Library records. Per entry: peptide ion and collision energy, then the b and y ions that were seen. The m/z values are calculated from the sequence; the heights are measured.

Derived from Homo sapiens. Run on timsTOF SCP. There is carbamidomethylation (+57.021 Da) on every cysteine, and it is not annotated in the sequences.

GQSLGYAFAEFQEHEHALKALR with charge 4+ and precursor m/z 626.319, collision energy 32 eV
273.119 ; intensité 8599 b3
359.240 ; intensité 10000 y3
386.203 ; intensité 841 b4
404.761 ; intensité 3552 y7++
443.225 ; intensité 8315 b5
487.335 ; intensité 5142 y4
537.812 ; intensité 4766 y9++
600.419 ; intensité 4766 y5
602.333 ; intensité 3179 y10++
606.288 ; intensité 3364 b6
666.363 ; intensité 5234 y11++
671.456 ; intensité 1963 y6
739.897 ; intensité 5327 y12++
804.418 ; intensité 3271 y13++
808.515 ; intensité 7476 y7
839.937 ; intensité 4673 y14++
913.471 ; intensité 10000 y15++
937.558 ; intensité 3738 y8
948.989 ; intensité 4673 y16++
1008.466 ; intensité 7661 b18++
1059.032 ; intensité 1963 y18++
1074.617 ; intensité 5605 y9

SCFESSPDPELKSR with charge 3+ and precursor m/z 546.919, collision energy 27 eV
248.070 ; intensité 4004 b2
262.151 ; intensité 1537 y2
365.216 ; intensité 7759 y6++
390.246 ; intensité 1897 y3
395.138 ; intensité 3264 b3
422.730 ; intensité 1859 y7++
471.256 ; intensité 3586 y8++
503.330 ; intensité 2883 y4
514.772 ; intensité 5732 y9++
524.181 ; intensité 2334 b4
558.288 ; intensité 1821 y10++
611.213 ; intensité 569 b5
622.810 ; intensité 4990 y11++
632.373 ; intensité 2012 y5
696.344 ; intensité 5918 y12++
698.245 ; intensité 721 b6
729.425 ; intensité 10000 y6
844.452 ; intensité 892 y7
910.325 ; intensité 645 b8
941.505 ; intensité 2979 y8
1028.537 ; intensité 1348 y9
1115.569 ; intensité 702 y10

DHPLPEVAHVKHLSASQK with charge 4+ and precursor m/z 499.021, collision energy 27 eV
253.093 ; intensité 10000 b2
350.146 ; intensité 5620 b3
362.203 ; intensité 3433 y3
385.711 ; intensité 6450 y7++
433.241 ; intensité 592 y4
449.759 ; intensité 2959 y8++
463.230 ; intensité 4023 b4
499.293 ; intensité 7041 y9++
520.273 ; intensité 6094 y5
560.283 ; intensité 2900 b5
603.341 ; intensité 2664 y11++
633.357 ; intensité 2426 y6
689.325 ; intensité 1893 b6
717.397 ; intensité 4614 y13++
765.923 ; intensité 7041 y14++
770.416 ; intensité 1301 y7
780.918 ; intensité 1183 b14++
898.510 ; intensité 1479 y8
997.579 ; intensité 2839 y9

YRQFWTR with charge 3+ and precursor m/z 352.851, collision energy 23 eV
276.167 ; intensité 8491 y2
320.172 ; intensité 8906 b2
447.241 ; intensité 10000 y6++
448.230 ; intensité 6851 b3
462.246 ; intensité 7124 y3
595.299 ; intensité 8081 b4

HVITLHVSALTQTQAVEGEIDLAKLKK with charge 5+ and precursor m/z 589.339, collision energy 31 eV
237.135 ; intensité 3354 b2
350.219 ; intensité 7290 b3
351.208 ; intensité 6519 b6++
388.292 ; intensité 6772 y3
400.742 ; intensité 4258 b7++
408.271 ; intensité 4580 y7++
444.259 ; intensité 6519 b8++
451.266 ; intensité 2581 b4
464.813 ; intensité 2517 y8++
479.777 ; intensité 10000 b9++
516.387 ; intensité 7744 y4
529.334 ; intensité 6260 y9++
536.319 ; intensité 6582 b10++
557.845 ; intensité 4646 y10++
564.350 ; intensité 2388 b5
586.843 ; intensité 4517 b11++
587.424 ; intensité 2194 y5
622.366 ; intensité 5161 y11++
650.872 ; intensité 3936 b12++
671.901 ; intensité 2194 y12++
700.508 ; intensité 4324 y6
701.396 ; intensité 6191 b13++
701.409 ; intensité 3484 b6
707.419 ; intensité 1290 y13++
765.425 ; intensité 4128 b14++
771.448 ; intensité 5742 y14++
800.478 ; intensité 4709 b7
800.944 ; intensité 7031 b15++
815.535 ; intensité 581 y7
928.619 ; intensité 2839 y8
958.547 ; intensité 645 b9
1071.631 ; intensité 3096 b10
1114.683 ; intensité 2194 y10
1243.726 ; intensité 2581 y11

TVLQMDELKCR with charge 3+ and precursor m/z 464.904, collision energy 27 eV
335.150 ; intensité 2340 y2
410.703 ; intensité 1170 y6++
463.245 ; intensité 7129 y3
476.223 ; intensité 8618 y7++
540.252 ; intensité 8511 y8++
576.329 ; intensité 10000 y4
596.794 ; intensité 7764 y9++
646.328 ; intensité 8828 y10++
688.333 ; intensité 6807 b6
705.371 ; intensité 4043 y5
820.398 ; intensité 4788 y6
951.439 ; intensité 8193 y7

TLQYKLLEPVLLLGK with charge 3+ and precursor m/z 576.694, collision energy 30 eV
215.139 ; intensité 2961 b2
317.218 ; intensité 10000 y3
343.198 ; intensité 3447 b3
370.257 ; intensité 3350 y7++
374.224 ; intensité 4661 b6++
430.302 ; intensité 2281 y4
430.766 ; intensité 2961 b7++
506.261 ; intensité 874 b4
543.386 ; intensité 3835 y5
543.813 ; intensité 4514 b9++
611.910 ; intensité 3203 y11++
642.455 ; intensité 5146 y6
693.442 ; intensité 3010 y12++
706.432 ; intensité 4612 b12++
739.508 ; intensité 6455 y7
747.440 ; intensité 2766 b6
757.471 ; intensité 2622 y13++
860.524 ; intensité 1699 b7
868.550 ; intensité 2087 y8
989.567 ; intensité 583 b8
1094.718 ; intensité 1213 y10

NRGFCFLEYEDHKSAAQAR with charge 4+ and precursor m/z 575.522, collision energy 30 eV
246.156 ; intensité 2642 y2
271.151 ; intensité 2073 b2
302.164 ; intensité 1951 y6++
318.140 ; intensité 2642 b5++
328.173 ; intensité 2236 b3
366.212 ; intensité 3008 y7++
374.215 ; intensité 2725 y3
434.741 ; intensité 4065 y8++
445.252 ; intensité 3455 y4
475.241 ; intensité 8701 b4
492.254 ; intensité 813 y9++
516.289 ; intensité 2847 y5
556.776 ; intensité 4351 y10++
603.321 ; intensité 7114 y6
635.272 ; intensité 10000 b5
638.307 ; intensité 5610 y11++
702.829 ; intensité 7114 y12++
731.416 ; intensité 6953 y7
759.371 ; intensité 3577 y13++
782.340 ; intensité 5283 b6
832.905 ; intensité 1626 y14++
868.475 ; intensité 1910 y8
895.424 ; intensité 2683 b7
983.502 ; intensité 935 y9
1024.467 ; intensité 406 b8
1112.544 ; intensité 1708 y10

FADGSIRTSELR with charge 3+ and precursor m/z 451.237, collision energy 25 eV
288.203 ; intensité 9536 y2
334.140 ; intensité 3538 b3
437.759 ; intensité 3616 y7++
504.278 ; intensité 1384 y4
509.786 ; intensité 10000 y9++
567.299 ; intensité 9077 y10++
602.818 ; intensité 8306 y11++
605.325 ; intensité 4153 y5

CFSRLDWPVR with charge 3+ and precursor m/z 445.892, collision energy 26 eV
274.187 ; intensité 5811 y2
371.240 ; intensité 8569 y3
483.219 ; intensité 6763 b7++
514.785 ; intensité 10000 y8++
551.240 ; intensité 4761 b4
557.319 ; intensité 5239 y4
588.320 ; intensité 6855 y9++
672.346 ; intensité 2285 y5
779.350 ; intensité 5620 b6
785.430 ; intensité 4761 y6
965.430 ; intensité 857 b7

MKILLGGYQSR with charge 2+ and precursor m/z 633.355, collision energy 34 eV
260.143 ; intensité 4854 b2
373.227 ; intensité 9263 b3
390.210 ; intensité 5293 y3
486.311 ; intensité 4043 b4
553.273 ; intensité 3677 y4
599.395 ; intensité 5073 b5
610.294 ; intensité 3308 y5
656.416 ; intensité 4043 b6
667.316 ; intensité 6543 y6
780.400 ; intensité 10000 y7
893.484 ; intensité 3530 y8
1006.568 ; intensité 3750 y9
1134.663 ; intensité 3896 y10

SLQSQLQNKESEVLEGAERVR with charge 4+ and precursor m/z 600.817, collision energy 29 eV
329.182 ; intensité 2500 b3
344.198 ; intensité 5981 y6++
408.720 ; intensité 4375 y7++
465.262 ; intensité 10000 y8++
514.280 ; intensité 5537 b9++
514.796 ; intensité 1875 y9++
544.273 ; intensité 1786 b5
579.317 ; intensité 5537 y10++
622.833 ; intensité 5000 y11++
687.355 ; intensité 5713 y12++
687.390 ; intensité 5356 y6
751.402 ; intensité 3572 y13++
808.424 ; intensité 8394 y14++
872.453 ; intensité 3481 y15++
928.995 ; intensité 5181 y16++
929.516 ; intensité 6519 y8
1028.585 ; intensité 3035 y9

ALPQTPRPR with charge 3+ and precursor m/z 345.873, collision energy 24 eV
263.166 ; intensité 6665 y4++
272.172 ; intensité 6099 y2
313.690 ; intensité 9009 y5++
377.720 ; intensité 3831 y6++
426.246 ; intensité 10000 y7++
482.788 ; intensité 4963 y8++
525.326 ; intensité 3545 y4
626.373 ; intensité 3831 y5
754.432 ; intensité 3262 y6

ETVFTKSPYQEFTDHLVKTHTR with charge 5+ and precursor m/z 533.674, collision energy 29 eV
257.640 ; intensité 7871 y4++
276.167 ; intensité 6387 y2
353.692 ; intensité 8887 b6++
371.222 ; intensité 3982 y6++
413.226 ; intensité 10000 y3
496.293 ; intensité 6294 y8++
514.273 ; intensité 8521 y4
527.266 ; intensité 4260 b9++
553.807 ; intensité 5278 y9++
604.331 ; intensité 7500 y10++
642.368 ; intensité 7129 y5
677.865 ; intensité 4353 y11++
729.351 ; intensité 4907 b12++
741.437 ; intensité 8521 y6
742.386 ; intensité 5742 y12++
793.409 ; intensité 3796 b7
806.416 ; intensité 5371 y13++
854.521 ; intensité 6758 y7
890.462 ; intensité 3611 b8
936.474 ; intensité 1759 y15++
1106.607 ; intensité 3518 y9